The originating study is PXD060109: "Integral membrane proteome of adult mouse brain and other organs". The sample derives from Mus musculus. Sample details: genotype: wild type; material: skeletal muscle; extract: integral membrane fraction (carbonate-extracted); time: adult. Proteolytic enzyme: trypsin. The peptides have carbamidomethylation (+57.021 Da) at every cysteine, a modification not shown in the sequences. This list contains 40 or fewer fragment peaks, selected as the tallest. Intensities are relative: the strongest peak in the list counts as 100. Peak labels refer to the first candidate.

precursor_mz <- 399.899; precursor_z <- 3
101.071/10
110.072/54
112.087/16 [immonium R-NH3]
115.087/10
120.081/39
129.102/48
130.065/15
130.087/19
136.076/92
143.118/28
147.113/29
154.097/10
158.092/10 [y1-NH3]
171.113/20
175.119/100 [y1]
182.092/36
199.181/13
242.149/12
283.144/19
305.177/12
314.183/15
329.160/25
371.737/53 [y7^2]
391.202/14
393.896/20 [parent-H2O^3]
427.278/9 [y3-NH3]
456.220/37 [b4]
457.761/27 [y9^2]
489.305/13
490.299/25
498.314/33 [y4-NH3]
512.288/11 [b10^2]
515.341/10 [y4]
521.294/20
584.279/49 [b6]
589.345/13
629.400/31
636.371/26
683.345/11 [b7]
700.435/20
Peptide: (fo)-VRGDAGVALRR, probability 0.80; or another sequence or form, probability 0.20
Measured neutral mass: 1196.675 Da